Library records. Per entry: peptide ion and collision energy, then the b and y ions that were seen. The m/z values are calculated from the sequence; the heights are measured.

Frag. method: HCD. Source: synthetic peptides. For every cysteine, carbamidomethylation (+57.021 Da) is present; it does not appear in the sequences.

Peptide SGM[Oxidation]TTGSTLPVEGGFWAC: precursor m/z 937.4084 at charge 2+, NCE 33
292.096	100	b3+
393.144	74	b4+
551.213	48	b6+
640.255	35	y5+
739.293	39	b8+
852.377	80	b9+

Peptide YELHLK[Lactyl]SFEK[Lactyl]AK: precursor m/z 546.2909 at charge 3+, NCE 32
147.113	54	y1+
209.637	1	y3++
218.150	49	y2+
272.132	3	b4++
293.113	46	b2+
347.692	5	y5++
391.208	1	y6++
418.266	59	y3+
428.732	9	b6++
472.248	6	b7++
491.266	2	y7++
543.256	24	b4+
547.309	75	y4+
547.808	5	y8++
610.303	1	b9++
616.338	83	y9++
656.340	23	b5+
672.880	63	y10++
694.377	50	y5+
710.361	1	b10++
737.401	77	y11++
781.409	100	y6+
856.456	14	b6+
943.488	7	b7+
981.525	63	y7+
1090.557	1	b8+
1094.609	57	y8+
1219.599	4	b9+

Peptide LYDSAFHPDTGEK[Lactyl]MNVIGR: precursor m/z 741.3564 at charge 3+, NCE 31
175.119	40	y1+
232.140	23	y2+
277.155	24	b2+
345.224	36	y3+
392.182	13	b3+
444.293	9	y4+
445.250	12	y7++
466.219	6	b8++
538.282	2	y9++
558.336	42	y5+
646.319	6	y11++
689.376	34	y6+
694.846	28	y12++
697.319	7	b6+
763.375	21	y13++
767.346	1	b13++
834.378	4	b7+
836.909	9	y14++
872.428	17	y15++
889.492	20	y7+
915.944	32	y16++
939.422	2	b16++
973.457	100	y17++
1018.535	2	y8+
1054.989	52	y18++
1075.556	9	y9+
1147.505	2	b10+
1176.604	5	y10+
1291.631	9	y11+
1333.570	3	b12+
1388.684	100	y12+
1525.743	1	y13+
1533.686	6	b13+

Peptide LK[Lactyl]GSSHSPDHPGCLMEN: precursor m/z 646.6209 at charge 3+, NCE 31
133.061	100	y1+
262.103	19	y2+
314.207	27	b2+
341.680	17	b6++
371.229	8	b3+
385.196	9	b7++
393.144	4	y3+
491.235	2	b9++
536.713	2	y9++
545.293	1	b5+
559.765	8	b10++
682.352	10	b6+
697.285	2	y12++
769.384	8	b7+
773.359	1	b14++
812.828	1	y15++
981.464	5	b9+
1118.522	22	b10+

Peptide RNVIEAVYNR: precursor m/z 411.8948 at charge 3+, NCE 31
145.085	7	y2++
175.119	47	y1+
226.616	3	y3++
242.156	5	b4++
271.151	10	b2+
276.150	11	y4++
289.162	17	y2+
306.677	1	b5++
370.220	71	b3+
452.225	100	y3+
483.304	26	b4+
551.294	24	y4+
612.346	52	b5+
622.331	28	y5+
683.383	40	b6+
751.373	33	y6+
782.452	7	b7+

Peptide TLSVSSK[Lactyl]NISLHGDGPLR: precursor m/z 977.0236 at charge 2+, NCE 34
175.119	45	y1+
215.139	30	b2+
302.171	25	b3+
442.277	100	y4+
545.293	5	b10++
614.326	38	y6+
733.392	7	y13++
751.385	41	y7+
864.469	42	y8+
869.958	11	y16++
951.501	77	y9+
1064.585	22	y10+
1178.628	61	y11+
1339.722	7	b12+
1378.744	20	y12+
1465.776	38	y13+
1511.770	9	b14+
1552.808	53	y14+
1651.876	7	y15+
1738.908	8	y16+

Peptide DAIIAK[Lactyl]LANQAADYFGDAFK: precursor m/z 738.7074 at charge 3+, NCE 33
147.113	100	y1+
183.113	13	y3++
187.071	33	b2+
269.137	6	y5++
294.181	23	y2+
300.155	62	b3+
365.218	22	y3+
413.239	23	b4+
484.277	8	b5+
537.267	16	y5+
684.335	21	y6+
684.393	7	b6+
847.398	22	y7+
962.425	24	y8+
1033.463	36	y9+
1104.500	19	y10+
1346.601	9	y12+

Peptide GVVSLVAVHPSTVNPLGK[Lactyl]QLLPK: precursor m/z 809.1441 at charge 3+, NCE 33
147.113	16	y1+
157.097	36	b2+
244.166	100	y2+
256.166	23	b3+
343.198	12	b4+
357.250	21	y3+
456.282	8	b5+
470.334	5	y4+
533.337	19	y9++
555.350	6	b6+
598.392	9	y5+
626.387	8	b7+
725.456	5	b8+
782.459	8	y14++
798.508	7	y6+
850.988	9	y15++
855.530	54	y7+
862.515	13	b9+
900.523	4	y16++
936.041	8	y17++
968.614	8	y8+
985.575	14	y18++
1065.667	41	y9+
1085.633	19	y20++
1135.168	3	y21++
1147.647	5	b12+
1179.710	12	y10+
1246.715	8	b13+
1360.758	28	b14+
1379.826	3	y12+
1466.858	6	y13+
1563.911	45	y14+
1700.969	5	y15+

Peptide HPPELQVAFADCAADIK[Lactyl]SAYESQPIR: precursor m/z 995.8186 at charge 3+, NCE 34
175.119	85	y1+
288.203	19	y2+
385.256	55	y3+
513.314	19	y4+
600.346	23	y5+
729.389	28	y6+
801.425	23	b7+
872.462	55	b8+
892.452	39	y7+
963.489	37	y8+
1019.531	33	b9+
1050.521	100	y9+
1250.638	54	y10+
1363.722	21	y11+

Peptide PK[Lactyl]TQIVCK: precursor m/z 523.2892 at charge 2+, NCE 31
147.113	100	y1+
298.176	100	b2+
320.687	7	b5++
370.221	13	b6++
399.224	42	b3+
406.212	1	y3+
527.282	54	b4+
640.366	97	b5+
647.354	2	y5+
739.435	50	b6+

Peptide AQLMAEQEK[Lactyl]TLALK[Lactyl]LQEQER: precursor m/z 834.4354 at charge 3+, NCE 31
175.119	100	y1+
200.103	68	b2+
281.135	2	y4++
304.162	28	y2+
313.187	44	b3+
345.164	14	y5++
401.706	6	y6++
432.220	41	y3+
444.228	25	b4+
515.265	8	b5+
558.306	13	y8++
561.263	55	y4+
601.790	3	b10++
644.307	24	b6+
689.321	56	y5+
772.366	13	b7+
800.949	7	y12++
802.405	83	y6+
850.450	5	b14++
865.470	5	y13++
901.408	1	b8+
1002.521	60	y7+
1029.539	5	y16++
1101.525	1	b9+
1115.605	27	y8+
1186.643	43	y9+
1202.572	20	b10+
1299.727	21	y10+
1315.656	1	b11+
1386.693	12	b12+
1400.774	17	y11+
1499.777	2	b13+

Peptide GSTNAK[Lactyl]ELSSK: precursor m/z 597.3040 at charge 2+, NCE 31
145.061	18	b2+
147.113	100	y1+
234.145	30	y2+
246.108	3	b3+
316.156	5	b6++
321.177	79	y3+
360.151	8	b4+
382.213	1	y6++
417.732	25	y7++
431.188	5	b5+
434.261	50	y4+
474.753	3	y8++
524.251	15	b10++
525.277	19	y9++
563.304	74	y5+
631.305	2	b6+
760.347	1	b7+
763.420	72	y6+
834.457	73	y7+
873.431	4	b8+
948.500	45	y8+
1049.547	13	y9+

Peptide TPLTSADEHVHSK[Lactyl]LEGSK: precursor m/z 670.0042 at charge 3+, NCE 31
147.113	69	y1+
199.108	56	b2+
234.145	16	y2+
291.166	25	y3+
312.192	18	b3+
420.209	14	y4+
476.722	3	b9++
479.254	17	y8++
526.256	2	b10++
528.788	2	y9++
533.293	17	y5+
571.309	13	b6+
597.317	22	y10++
638.302	15	b12++
661.839	72	y11++
686.336	17	b7+
719.352	11	y12++
738.360	24	b13++
754.871	25	y13++
798.387	52	y14++
815.378	4	b8+
820.441	35	y7+
848.910	100	y15++
859.423	8	b15++
887.934	8	b16++
905.453	63	y16++
931.450	7	b17++
953.979	8	y17++
957.500	26	y8+
1056.568	8	y9+
1322.670	3	y11+

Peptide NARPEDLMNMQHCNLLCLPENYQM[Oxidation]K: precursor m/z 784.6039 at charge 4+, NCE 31
147.113	35	y1+
186.087	5	b2+
293.139	2	y4++
294.148	14	y2+
342.188	14	b3+
398.701	3	b7++
422.207	8	y3+
439.241	7	b4+
463.208	77	y7++
464.221	27	b8++
519.750	2	y8++
521.243	6	b9++
568.284	13	b5+
585.270	24	y4+
586.763	3	b10++
655.299	7	y15+++
683.311	31	b6+
699.313	31	y5+
719.322	3	b12++
796.395	26	b7+
818.368	1	y19+++
828.356	21	y6+
918.416	62	y14++
925.408	100	y7+
927.435	33	b8+
969.443	5	b16++
982.445	100	y15++
1038.492	10	y8+
1041.478	3	b9+
1047.965	2	y16++
1049.458	5	b17++
1106.000	2	b18++
1172.519	16	b10+
1276.069	3	b21++
1300.577	5	b11+
1357.601	5	b22++
1437.636	7	b12+
1538.734	6	y12+